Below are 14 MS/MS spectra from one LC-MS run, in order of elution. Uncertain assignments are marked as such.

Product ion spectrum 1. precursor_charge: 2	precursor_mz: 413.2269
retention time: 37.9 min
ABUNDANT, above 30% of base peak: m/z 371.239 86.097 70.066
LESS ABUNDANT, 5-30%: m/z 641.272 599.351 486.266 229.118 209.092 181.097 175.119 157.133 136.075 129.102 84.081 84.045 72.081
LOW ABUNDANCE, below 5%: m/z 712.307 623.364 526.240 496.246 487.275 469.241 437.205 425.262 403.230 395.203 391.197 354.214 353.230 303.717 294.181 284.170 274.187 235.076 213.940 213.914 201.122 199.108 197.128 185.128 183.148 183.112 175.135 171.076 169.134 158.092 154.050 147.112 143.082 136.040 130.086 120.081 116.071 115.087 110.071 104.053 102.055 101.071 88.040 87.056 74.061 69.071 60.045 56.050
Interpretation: EPIDPVR
Posterior probability: 99%
Monoisotopic mass: 824.4392 Da
Residues the ladder does not order: E1-P2
Ion assignments: 175.119: y1, 274.187: y2, 371.239: y3, 486.266: y4, 599.351: y5, 158.092: y1-NH3, 353.230: y3-H2O, 354.214: y3-NH3, 469.241: y4-NH3, 209.092: b2-H2O, 437.205: b4-H2O, 102.055: a1, 199.108: a2, 169.134: internal-PV-CO, 197.128: internal-PV, 201.122: internal-ID-CO, 229.118: internal-ID, 70.066: Imm-P, 72.081: Imm-V, 84.045: Imm-E-H2O, 86.097: Imm-L/I, 88.040: Imm-D

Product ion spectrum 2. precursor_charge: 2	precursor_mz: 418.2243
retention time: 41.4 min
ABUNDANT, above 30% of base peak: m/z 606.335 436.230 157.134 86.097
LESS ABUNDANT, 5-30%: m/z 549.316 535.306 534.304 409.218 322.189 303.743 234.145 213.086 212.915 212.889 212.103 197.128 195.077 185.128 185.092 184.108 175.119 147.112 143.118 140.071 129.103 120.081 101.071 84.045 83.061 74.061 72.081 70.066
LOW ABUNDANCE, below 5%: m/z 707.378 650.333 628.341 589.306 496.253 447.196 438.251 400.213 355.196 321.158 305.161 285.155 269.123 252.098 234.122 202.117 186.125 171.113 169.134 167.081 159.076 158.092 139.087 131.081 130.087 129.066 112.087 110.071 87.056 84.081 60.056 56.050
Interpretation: QTGLNFR
Posterior probability: 99%
Monoisotopic mass: 834.4348 Da
Residues the ladder does not order: none
Ion assignments: 175.119: y1, 322.189: y2, 436.230: y3, 549.316: y4, 606.335: y5, 707.378: y6, 400.213: b4, 158.092: y1-NH3, 305.161: y2-NH3, 589.306: y5-NH3, 212.103: b2-H2O, 213.086: b2-NH3, 269.123: b3-H2O, 496.253: b5-H2O, 101.071: a1, 202.117: a2, 409.218: p-H2O²⁺, 131.081: internal-TG-CO, 143.118: internal-GL-CO, 159.076: internal-TG, 171.113: internal-GL, 285.155: internal-GLN, 74.061: Imm-T, 84.045: Imm-Q-NH3, 86.097: Imm-L/I, 87.056: Imm-N, 112.087: Imm-R-NH3, 120.081: Imm-F

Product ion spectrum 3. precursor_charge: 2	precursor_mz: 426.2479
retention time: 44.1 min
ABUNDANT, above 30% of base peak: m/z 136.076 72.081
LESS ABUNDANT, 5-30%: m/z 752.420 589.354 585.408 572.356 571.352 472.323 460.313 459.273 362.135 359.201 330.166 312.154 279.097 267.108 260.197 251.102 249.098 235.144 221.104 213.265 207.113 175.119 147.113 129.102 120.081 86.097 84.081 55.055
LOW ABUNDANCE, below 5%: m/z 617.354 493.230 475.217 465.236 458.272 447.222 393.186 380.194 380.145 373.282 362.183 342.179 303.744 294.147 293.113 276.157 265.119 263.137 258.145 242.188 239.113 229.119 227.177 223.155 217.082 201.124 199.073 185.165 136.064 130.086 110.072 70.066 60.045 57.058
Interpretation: VYESIIK
Posterior probability: 99%
Monoisotopic mass: 850.4800 Da
Residues the ladder does not order: none
Ion assignments: 147.113: y1, 260.197: y2, 373.282: y3, 460.313: y4, 589.354: y5, 752.420: y6, 263.137: b2, 129.102: y1-H2O, 130.086: y1-NH3, 242.188: y2-H2O, 235.144: a2, 199.073: internal-ES-H2O, 201.124: internal-SI, 217.082: internal-ES, 227.177: internal-II, 265.119: internal-YE-CO, 293.113: internal-YE, 312.154: internal-ESI-H2O, 330.166: internal-ESI, 362.135: internal-YES-H2O, 380.145: internal-YES, 493.230: internal-YESI, 60.045: Imm-S, 72.081: Imm-V, 84.081: Imm-K-NH3, 86.097: Imm-L/I, 136.076: Imm-Y

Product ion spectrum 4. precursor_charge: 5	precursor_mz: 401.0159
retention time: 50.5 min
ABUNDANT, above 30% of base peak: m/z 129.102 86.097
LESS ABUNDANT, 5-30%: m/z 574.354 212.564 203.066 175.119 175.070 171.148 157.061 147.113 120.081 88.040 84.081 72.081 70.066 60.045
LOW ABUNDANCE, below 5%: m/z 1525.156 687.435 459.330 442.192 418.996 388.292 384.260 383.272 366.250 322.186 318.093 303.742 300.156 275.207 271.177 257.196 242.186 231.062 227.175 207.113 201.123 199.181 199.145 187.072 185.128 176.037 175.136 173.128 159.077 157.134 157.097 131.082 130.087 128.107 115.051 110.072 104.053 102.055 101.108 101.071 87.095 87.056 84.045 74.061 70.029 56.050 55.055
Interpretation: LSDDDKKPTQDALDALKK
Posterior probability: 90%
Monoisotopic mass: 2000.0426 Da
Residues the ladder does not order: L1-S2, D3-A12
Ion assignments: 147.113: y1, 74.061: y1²⁺, 275.207: y2, 388.292: y3, 459.330: y4, 574.354: y5, 687.435: y6, 201.123: b2, 129.102: y1-H2O, 130.087: y1-NH3, 257.196: y2-H2O, 173.128: a2, 300.156: internal-DAL, 318.093: internal-SDD, 442.192: internal-PTQD, 60.045: Imm-S, 70.066: Imm-P, 84.045: Imm-Q-NH3, 84.081: Imm-K-NH3, 86.097: Imm-L/I, 88.040: Imm-D, 101.071: Imm-Q, 101.108: Imm-K

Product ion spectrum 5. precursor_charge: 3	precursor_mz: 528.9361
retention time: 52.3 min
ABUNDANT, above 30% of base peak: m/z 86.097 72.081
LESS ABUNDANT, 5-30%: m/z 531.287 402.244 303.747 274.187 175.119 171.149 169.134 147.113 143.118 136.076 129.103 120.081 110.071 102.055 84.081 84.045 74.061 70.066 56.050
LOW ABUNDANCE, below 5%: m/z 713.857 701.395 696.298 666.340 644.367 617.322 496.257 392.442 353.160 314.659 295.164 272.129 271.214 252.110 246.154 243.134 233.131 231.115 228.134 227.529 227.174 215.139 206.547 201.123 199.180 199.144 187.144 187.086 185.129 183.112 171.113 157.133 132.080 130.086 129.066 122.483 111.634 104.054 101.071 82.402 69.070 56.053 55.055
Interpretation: LMHGLNM[Oxidation]AGIELNR
Posterior probability: 90%
Monoisotopic mass: 1583.7912 Da
Residues the ladder does not order: L1-N6, M7-A8, L12-N13
Ion assignments: 175.119: y1, 402.244: y3, 531.287: y4, 644.367: y5, 701.395: y6, 666.340: b6, 84.045: Imm-E-H2O, 86.097: Imm-L/I, 102.055: Imm-E, 104.054: Imm-M, 110.071: Imm-H

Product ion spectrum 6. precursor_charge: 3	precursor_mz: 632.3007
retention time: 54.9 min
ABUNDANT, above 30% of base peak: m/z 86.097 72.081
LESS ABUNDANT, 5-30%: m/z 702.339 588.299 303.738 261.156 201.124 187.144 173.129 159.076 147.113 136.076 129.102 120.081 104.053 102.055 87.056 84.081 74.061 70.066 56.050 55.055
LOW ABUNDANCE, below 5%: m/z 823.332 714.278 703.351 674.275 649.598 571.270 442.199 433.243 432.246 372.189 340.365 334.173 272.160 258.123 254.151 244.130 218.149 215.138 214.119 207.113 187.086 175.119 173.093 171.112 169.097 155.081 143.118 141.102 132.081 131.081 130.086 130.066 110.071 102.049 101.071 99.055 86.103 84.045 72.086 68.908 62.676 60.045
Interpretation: TGLSDSMMVATVNPTENK
Posterior probability: 90%
Monoisotopic mass: 1893.8812 Da
Residues the ladder does not order: T1-G2, S4-M8, V9-V12, P14-E16
Ion assignments: 147.113: y1, 74.061: y1²⁺, 261.156: y2, 131.081: y2²⁺, 588.299: y5, 702.339: y6, 159.076: b2, 272.160: b3, 823.332: b8, 129.102: y1-H2O, 130.086: y1-NH3, 244.130: y2-NH3, 372.189: y3-H2O, 571.270: y5-NH3, 254.151: b3-H2O, 674.275: b7-H2O, 143.118: internal-GL-CO, 155.081: internal-AT-H2O, 171.112: internal-GL, 173.093: internal-AT, 173.129: internal-LS-CO, 201.124: internal-LS, 214.119: internal-VN, 60.045: Imm-S, 70.066: Imm-P, 72.081: Imm-V, 84.045: Imm-E-H2O, 84.081: Imm-K-NH3, 86.097: Imm-L/I, 87.056: Imm-N, 102.055: Imm-E, 104.053: Imm-M

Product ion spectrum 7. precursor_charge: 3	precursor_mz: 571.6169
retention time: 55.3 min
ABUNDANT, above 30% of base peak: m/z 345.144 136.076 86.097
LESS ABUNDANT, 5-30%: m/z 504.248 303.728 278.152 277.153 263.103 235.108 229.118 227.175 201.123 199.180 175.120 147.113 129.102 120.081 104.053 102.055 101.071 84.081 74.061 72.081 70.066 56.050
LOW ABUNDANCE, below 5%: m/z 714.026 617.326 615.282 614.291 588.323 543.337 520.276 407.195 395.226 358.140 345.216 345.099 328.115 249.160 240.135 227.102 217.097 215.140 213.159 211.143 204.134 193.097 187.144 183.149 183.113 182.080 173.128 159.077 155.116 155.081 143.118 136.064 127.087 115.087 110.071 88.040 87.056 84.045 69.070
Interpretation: YDKLPIGYMQPEMK
Posterior probability: 90%
Monoisotopic mass: 1711.8314 Da
Residues the ladder does not order: Y1-K3, I6-Q10, P11-E12
Ion assignments: 147.113: y1, 74.061: y1²⁺, 278.152: y2, 504.248: y4, 407.195: b3, 520.276: b4, 617.326: b5, 129.102: y1-H2O, 614.291: y5-H2O, 615.282: y5-NH3, 183.149: internal-LP-CO, 211.143: internal-LP, 227.102: internal-PE, 358.140: internal-PEM, 70.066: Imm-P, 84.045: Imm-E-H2O, 84.081: Imm-K-NH3, 86.097: Imm-L/I, 88.040: Imm-D, 101.071: Imm-Q, 102.055: Imm-E, 104.053: Imm-M, 136.076: Imm-Y

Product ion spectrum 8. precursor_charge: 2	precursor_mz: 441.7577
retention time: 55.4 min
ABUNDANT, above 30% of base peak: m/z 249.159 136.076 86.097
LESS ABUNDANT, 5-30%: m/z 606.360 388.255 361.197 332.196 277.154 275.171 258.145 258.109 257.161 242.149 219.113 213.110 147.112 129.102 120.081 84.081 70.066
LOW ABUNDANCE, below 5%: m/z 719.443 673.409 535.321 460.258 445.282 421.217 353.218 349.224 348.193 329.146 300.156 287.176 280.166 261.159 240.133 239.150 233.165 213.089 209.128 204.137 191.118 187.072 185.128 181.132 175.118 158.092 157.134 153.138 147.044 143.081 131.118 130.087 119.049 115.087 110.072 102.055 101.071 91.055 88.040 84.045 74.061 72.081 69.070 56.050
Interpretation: YLAFLQK
Posterior probability: 99%
Monoisotopic mass: 881.5011 Da
Residues the ladder does not order: none
Ion assignments: 147.112: y1, 275.171: y2, 388.255: y3, 535.321: y4, 606.360: y5, 719.443: y6, 277.154: b2, 348.193: b3, 129.102: y1-H2O, 130.087: y1-NH3, 257.161: y2-H2O, 258.145: y2-NH3, 249.159: a2, 157.134: internal-LA-CO, 185.128: internal-LA, 191.118: internal-AF-CO, 219.113: internal-AF, 233.165: internal-FL-CO, 242.149: internal-LQ, 261.159: internal-FL, 332.196: internal-LAF, 445.282: internal-LAFL, 84.045: Imm-Q-NH3, 84.081: Imm-K-NH3, 86.097: Imm-L/I, 101.071: Imm-Q, 120.081: Imm-F, 136.076: Imm-Y

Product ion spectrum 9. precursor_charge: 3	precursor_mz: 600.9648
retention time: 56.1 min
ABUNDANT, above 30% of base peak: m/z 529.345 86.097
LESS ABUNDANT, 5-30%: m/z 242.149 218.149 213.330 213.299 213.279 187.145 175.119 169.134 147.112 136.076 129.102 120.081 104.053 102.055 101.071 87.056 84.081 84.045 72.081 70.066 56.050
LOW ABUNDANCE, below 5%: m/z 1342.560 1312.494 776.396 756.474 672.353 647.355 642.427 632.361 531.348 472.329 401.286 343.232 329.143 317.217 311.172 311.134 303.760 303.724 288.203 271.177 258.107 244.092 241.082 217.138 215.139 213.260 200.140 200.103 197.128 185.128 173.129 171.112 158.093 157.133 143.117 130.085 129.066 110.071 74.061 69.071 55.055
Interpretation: [Gln->pyro-Glu]-QKEDASAAIQEMQAVAK
Posterior probability: 90%
Monoisotopic mass: 1799.8724 Da
Residues the ladder does not order: Q1-Q10, M12-A14
Ion assignments: 147.112: y1, 74.061: y1²⁺, 218.149: y2, 317.217: y3, 647.355: y6, 776.396: y7, 129.102: y1-H2O, 130.085: y1-NH3, 200.140: y2-H2O, 84.045: a1, 242.149: internal-AVA, 72.081: Imm-V, 84.081: Imm-K-NH3, 86.097: Imm-L/I, 101.071: Imm-Q, 102.055: Imm-E, 104.053: Imm-M
Looks chimeric with: KTLEEAQAGDNIGALLR (3+), giving 175.119: y1, 288.203: y2, 343.232: b3, 401.286: y3, 529.345: y5, 642.427: y6, 672.353: b6, 756.474: y7

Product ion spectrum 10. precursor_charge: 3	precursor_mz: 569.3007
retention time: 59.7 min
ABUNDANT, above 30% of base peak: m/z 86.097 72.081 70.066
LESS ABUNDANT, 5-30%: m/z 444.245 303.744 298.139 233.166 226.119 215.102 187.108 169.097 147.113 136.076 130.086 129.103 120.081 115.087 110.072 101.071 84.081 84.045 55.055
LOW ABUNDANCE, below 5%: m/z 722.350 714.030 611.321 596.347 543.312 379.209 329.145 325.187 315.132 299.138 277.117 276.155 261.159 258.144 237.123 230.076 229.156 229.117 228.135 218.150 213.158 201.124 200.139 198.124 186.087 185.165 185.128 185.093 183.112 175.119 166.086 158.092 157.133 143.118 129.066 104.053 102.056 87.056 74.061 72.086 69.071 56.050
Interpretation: IFFEGQVINDVPAEK
Posterior probability: 90%
Monoisotopic mass: 1704.8723 Da
Residues the ladder does not order: I1-F2, F3-Q6, V7-D10, P12-A13
Ion assignments: 147.113: y1, 74.061: y1²⁺, 276.155: y2, 444.245: y4, 543.312: y5, 261.159: b2, 722.350: b6, 129.103: y1-H2O, 130.086: y1-NH3, 258.144: y2-H2O, 233.166: a2, 158.092: internal-GQ-CO, 169.097: internal-PA, 185.165: internal-VI-CO, 186.087: internal-GQ, 187.108: internal-DV-CO, 200.139: internal-QV-CO, 213.158: internal-VI, 215.102: internal-DV, 228.135: internal-QV, 230.076: internal-ND, 277.117: internal-FE, 298.139: internal-PAE, 315.132: internal-EGQ, 329.145: internal-NDV, 70.066: Imm-P, 72.081: Imm-V, 84.045: Imm-E-H2O, 84.081: Imm-K-NH3, 86.097: Imm-L/I, 87.056: Imm-N, 101.071: Imm-Q, 102.056: Imm-E, 120.081: Imm-F

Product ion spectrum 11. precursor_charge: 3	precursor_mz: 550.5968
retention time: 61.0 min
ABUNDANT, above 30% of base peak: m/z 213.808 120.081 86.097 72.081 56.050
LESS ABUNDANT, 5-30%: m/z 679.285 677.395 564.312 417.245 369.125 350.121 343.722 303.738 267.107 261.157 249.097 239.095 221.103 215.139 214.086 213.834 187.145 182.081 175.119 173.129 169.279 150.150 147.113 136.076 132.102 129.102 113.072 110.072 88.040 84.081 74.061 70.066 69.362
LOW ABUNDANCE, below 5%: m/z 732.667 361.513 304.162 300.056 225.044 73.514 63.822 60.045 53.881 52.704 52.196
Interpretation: [Gln->pyro-Glu]-QGTHGTNFM[Oxidation]IFLER
Posterior probability: 90%
Monoisotopic mass: 1648.7668 Da
Residues the ladder does not order: Q1-N7, F8-M9
Ion assignments: 175.119: y1, 304.162: y2, 417.245: y3, 564.312: y4, 677.395: y5, 679.285: b7, 74.061: Imm-T, 86.097: Imm-L/I, 110.072: Imm-H, 120.081: Imm-F

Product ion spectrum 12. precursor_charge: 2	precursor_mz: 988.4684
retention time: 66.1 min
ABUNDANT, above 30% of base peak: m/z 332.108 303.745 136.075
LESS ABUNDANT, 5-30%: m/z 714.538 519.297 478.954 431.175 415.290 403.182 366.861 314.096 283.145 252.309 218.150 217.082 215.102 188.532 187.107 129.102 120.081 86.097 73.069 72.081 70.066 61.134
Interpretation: TDDVYFNSTSLVDGMIAK
Posterior probability: 90%
Monoisotopic mass: 1974.9245 Da
Residues the ladder does not order: T1-D2, Y5-D13, G14-I16, A17-K18
Ion assignments: 218.150: y2, 519.297: y5, 217.082: b2, 332.108: b3, 431.175: b4, 129.102: y1-H2O, 314.096: b3-H2O, 403.182: a4, 187.107: internal-DV-CO, 215.102: internal-DV, 72.081: Imm-V, 86.097: Imm-L/I, 120.081: Imm-F, 136.075: Imm-Y

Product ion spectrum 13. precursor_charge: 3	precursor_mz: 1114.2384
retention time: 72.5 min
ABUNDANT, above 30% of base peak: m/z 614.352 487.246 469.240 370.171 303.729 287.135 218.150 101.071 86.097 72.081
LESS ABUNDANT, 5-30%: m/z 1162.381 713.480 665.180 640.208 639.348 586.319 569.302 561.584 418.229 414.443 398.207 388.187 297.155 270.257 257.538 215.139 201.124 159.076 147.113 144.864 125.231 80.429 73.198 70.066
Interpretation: SAQTVVAAETMVQDDVTALTLGQPAQTPVAEAK
Posterior probability: 90%
Monoisotopic mass: 3339.6868 Da
Residues the ladder does not order: S1-A2, A7-T27, P28-V29, A30-E31
Ion assignments: 147.113: y1, 218.150: y2, 418.229: y4, 614.352: y6, 159.076: b2, 287.135: b3, 388.187: b4, 487.246: b5, 586.319: b6, 201.124: y2-NH3, 370.171: b4-H2O, 469.240: b5-H2O, 639.348: b7-H2O, 215.139: internal-LT, 297.155: internal-QPA, 70.066: Imm-P, 72.081: Imm-V, 86.097: Imm-L/I, 101.071: Imm-Q

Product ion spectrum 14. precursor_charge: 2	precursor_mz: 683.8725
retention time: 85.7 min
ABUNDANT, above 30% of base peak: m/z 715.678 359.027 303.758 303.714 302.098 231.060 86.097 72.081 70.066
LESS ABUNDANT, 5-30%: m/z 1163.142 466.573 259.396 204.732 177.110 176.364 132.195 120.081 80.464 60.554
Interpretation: DDAVLSLIAFFR
Posterior probability: 60%
Alternative assignments: anything else (prob. 40%)
Ion assignments: 231.060: b2, 302.098: b3, 72.081: Imm-V, 86.097: Imm-L/I, 120.081: Imm-F

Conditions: Sample species: Fructobacillus tropaeoli. The sample: strain: CRL 2034; material: cell-free extract; medium: MRSf; time: 24 h growth; extract: size-exclusion chromatography selenium peak fraction, trypsin digest. The proteins had been digested by trypsin. Acquisition: HCD on Q Exactive HF.